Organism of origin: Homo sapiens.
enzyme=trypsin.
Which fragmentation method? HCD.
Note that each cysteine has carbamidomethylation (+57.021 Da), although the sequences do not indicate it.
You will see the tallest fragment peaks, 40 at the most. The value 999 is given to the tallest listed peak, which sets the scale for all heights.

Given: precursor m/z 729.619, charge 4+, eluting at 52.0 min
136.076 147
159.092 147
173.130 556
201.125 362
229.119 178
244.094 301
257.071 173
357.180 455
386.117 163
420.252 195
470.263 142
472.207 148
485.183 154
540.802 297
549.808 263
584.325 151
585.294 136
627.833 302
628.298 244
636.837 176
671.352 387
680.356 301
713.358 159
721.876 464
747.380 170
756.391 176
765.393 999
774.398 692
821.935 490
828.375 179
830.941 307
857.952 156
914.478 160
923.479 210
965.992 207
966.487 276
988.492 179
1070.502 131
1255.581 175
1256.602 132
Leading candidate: LDQLDQDIENALSTSSSPSGTPTNLRR [0.90]
Share of listed intensity explained: 74%; Cleavages seen: 12 of 26; Protein: Rho GTPase-activating protein 7 (DLC1, Q96QB1); Species: Homo sapiens; Observed mass: 2914.447 Da; Residues the ladder does not order: L1-D2, I8-E9, N10-A11, S13-T14, P18-R27
Fragment annotation:
136.076 147 unknown
159.092 147 unknown
173.130 556 unknown
201.125 362 a2
229.119 178 b2
244.094 301 int. DQ
257.071 173 unknown
357.180 455 b3
386.117 163 unknown
420.252 195 y7-H2O²⁺
470.263 142 b4
472.207 148 int. DQLD
485.183 154 unknown
540.802 297 y10-H2O²⁺
549.808 263 y10²⁺
584.325 151 y11-H2O²⁺
585.294 136 b5
627.833 302 y12-H2O²⁺
628.298 244 unknown
636.837 176 y12²⁺
671.352 387 y13-H2O²⁺
680.356 301 y13²⁺
713.358 159 b6
721.876 464 y14-H2O²⁺
747.380 170 unknown
756.391 176 unknown
765.393 999 y15-H2O²⁺
774.398 692 y15²⁺
821.935 490 y16-H2O²⁺
828.375 179 b7
830.941 307 y16²⁺
857.952 156 y17-NH3²⁺
914.478 160 y18-H2O²⁺
923.479 210 y18²⁺
965.992 207 unknown
966.487 276 unknown
988.492 179 unknown
1070.502 131 b9
1255.581 175 b11
1256.602 132 unknown